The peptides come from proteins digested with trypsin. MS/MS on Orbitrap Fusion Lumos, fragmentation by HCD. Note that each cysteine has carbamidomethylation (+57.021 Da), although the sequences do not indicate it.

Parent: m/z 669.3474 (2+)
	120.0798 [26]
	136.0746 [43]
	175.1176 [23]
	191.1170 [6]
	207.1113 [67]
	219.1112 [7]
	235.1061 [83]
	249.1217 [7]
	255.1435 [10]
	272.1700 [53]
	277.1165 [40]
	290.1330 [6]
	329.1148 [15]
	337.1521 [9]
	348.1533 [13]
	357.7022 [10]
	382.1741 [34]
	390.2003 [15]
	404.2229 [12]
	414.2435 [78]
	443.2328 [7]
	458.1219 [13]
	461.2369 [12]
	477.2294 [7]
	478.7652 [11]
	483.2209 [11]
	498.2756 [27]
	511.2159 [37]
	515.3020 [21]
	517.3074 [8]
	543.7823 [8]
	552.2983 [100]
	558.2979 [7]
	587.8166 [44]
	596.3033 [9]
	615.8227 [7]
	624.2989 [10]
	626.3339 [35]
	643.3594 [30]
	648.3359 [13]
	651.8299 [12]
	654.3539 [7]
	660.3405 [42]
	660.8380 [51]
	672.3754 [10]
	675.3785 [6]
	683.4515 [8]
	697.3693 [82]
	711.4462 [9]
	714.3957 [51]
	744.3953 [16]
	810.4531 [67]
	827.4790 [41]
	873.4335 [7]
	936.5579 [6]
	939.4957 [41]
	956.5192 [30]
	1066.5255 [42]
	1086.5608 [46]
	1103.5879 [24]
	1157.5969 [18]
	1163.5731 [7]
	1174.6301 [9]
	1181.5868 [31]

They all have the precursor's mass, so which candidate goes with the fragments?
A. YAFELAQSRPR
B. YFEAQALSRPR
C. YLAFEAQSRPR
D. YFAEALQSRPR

Option A. Matched b and y ion counts: 20 for A, 10 for B, 11 for C and 14 for D.

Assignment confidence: confident, 99%
Marked peaks: 175.1176: y1 +R, 272.1700: y2 +P, 515.3020: y4 +SR, 643.3594: y5 +Q, 714.3957: y6 +A, 357.7022: y6^2, 827.4790: y7 +L, 414.2435: y7^2, 956.5192: y8 +E, 478.7652: y8^2, 1103.5879: y9 +F, 552.2983: y9^2, 1174.6301: y10 +A, 587.8166: y10^2, 235.1061: b2 +YA, 382.1741: b3 +F, 511.2159: b4 +E, 624.2989: b5 +L, 1066.5255: b9, 1163.5731: b10 +P, 255.1435: y2-NH3, 498.2756: y4-NH3, 626.3339: y5-NH3, 697.3693: y6-NH3, 810.4531: y7-NH3, 939.4957: y8-NH3, 1086.5608: y9-NH3, 543.7823: y9-NH3^2, 1157.5969: y10-NH3, 207.1113: a2, 483.2209: a4, 596.3033: a5, 660.3405: p-H2O^2, 660.8380: p-NH3^2, 191.1170: int AF-CO, 219.1112: int AF, 249.1217: int FE-CO, 277.1165: int FE, 348.1533: int AFE, 390.2003: int FEL, 443.2328: int AQSR, 461.2369: int AFEL, 120.0798: imm F, 136.0746: imm Y